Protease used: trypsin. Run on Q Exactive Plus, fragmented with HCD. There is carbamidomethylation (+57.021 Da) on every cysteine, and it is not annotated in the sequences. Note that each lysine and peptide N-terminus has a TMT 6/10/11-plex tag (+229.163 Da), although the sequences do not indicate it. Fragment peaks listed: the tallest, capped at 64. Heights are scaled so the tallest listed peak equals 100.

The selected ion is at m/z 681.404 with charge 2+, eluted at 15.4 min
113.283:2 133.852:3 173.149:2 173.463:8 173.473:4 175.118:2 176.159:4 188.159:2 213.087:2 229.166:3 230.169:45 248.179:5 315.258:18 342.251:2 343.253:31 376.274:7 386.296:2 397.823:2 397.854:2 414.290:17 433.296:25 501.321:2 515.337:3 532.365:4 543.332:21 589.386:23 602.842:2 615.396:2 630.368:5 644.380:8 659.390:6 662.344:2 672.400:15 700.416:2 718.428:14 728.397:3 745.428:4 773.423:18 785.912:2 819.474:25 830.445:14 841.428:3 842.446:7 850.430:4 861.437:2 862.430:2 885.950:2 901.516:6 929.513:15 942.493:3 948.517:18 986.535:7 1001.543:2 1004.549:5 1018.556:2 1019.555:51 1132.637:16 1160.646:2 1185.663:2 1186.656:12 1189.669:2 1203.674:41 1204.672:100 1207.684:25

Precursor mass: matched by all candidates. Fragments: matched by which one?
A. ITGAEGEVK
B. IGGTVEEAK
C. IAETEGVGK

Selected: C, IAETEGVGK. The matched b and y ions number 5 for A, 4 for B and 16 for C.

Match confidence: almost certain
Explained peaks: 376.274 [y(1)]; 433.296 [y(2)]; 532.365 [y(3)]; 589.386 [y(4)]; 718.428 [y(5)]; 819.474 [y(6)]; 948.517 [y(7)]; 1019.555 [y(8)]; 343.253 [b(1)]; 414.290 [b(2)]; 543.332 [b(3)]; 644.380 [b(4)]; 773.423 [b(5)]; 830.445 [b(6)]; 929.513 [b(7)]; 986.535 [b(8)]; 700.416 [y(5)-H2O]; 1001.543 [y(8)-H2O]; 315.258 [a(1)]; 386.296 [a(2)]; 515.337 [a(3)]; 745.428 [a(5)]; 901.516 [a(7)]; 672.400 [prec-H2O 2+]; 230.169 [tag ion]